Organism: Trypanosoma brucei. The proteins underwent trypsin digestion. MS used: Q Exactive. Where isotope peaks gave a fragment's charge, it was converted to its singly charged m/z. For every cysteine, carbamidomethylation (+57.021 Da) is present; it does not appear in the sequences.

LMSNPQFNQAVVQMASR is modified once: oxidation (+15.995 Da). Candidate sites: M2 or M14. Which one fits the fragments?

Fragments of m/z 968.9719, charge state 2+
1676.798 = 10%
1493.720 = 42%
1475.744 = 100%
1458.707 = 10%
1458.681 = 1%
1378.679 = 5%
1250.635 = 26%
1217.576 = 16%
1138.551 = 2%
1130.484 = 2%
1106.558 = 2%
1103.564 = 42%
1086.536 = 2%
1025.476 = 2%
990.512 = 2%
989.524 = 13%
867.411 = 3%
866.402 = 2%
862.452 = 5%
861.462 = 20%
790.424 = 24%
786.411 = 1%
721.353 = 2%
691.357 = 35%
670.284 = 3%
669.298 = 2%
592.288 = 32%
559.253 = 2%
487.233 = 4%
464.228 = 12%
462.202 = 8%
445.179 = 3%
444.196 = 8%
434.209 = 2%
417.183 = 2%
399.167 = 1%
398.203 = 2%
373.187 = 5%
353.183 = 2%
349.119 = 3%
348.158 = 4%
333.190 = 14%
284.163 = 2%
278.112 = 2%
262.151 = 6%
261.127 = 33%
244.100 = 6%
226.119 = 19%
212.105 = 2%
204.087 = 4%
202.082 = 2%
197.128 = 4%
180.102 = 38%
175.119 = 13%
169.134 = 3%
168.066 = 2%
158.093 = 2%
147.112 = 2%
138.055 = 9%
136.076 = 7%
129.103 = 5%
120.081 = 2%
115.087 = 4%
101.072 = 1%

The site turns out to be M2: LM[Oxidation]SNPQFNQAVVQMASR. The modification must be on M2, not on M14, to fit y6 at 691.357, y10 at 1103.564 and y13 at 1475.744.

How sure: 99%
Peak labels:
y1	175.12
y2	262.15
y3	333.19
y4	464.23
y5	592.29
y6	691.36
y7	790.42
y8	861.46
y9	989.52
y10	1103.56
y11	1250.64
y13	1475.74
b2	261.13
b3	348.16
b4	462.20
b5	559.25
y1-NH3	158.09
y10-NH3	1086.54
y13-NH3	1458.71
b2-CH4SO	197.13
b3-CH4SO	284.16
b4-CH4SO	398.20
b4-H2O	444.20
b4-NH3	445.18
b6-H2O	669.30
b6-NH3	670.28
a4	434.21
int(SN)	202.08
int(NP)	212.11
int(PQ)	226.12
int(M[Oxidation]SN)	349.12
int(PQF)	373.19
int(NPQF)	487.23
imm(Q)	101.07
imm(F)	120.08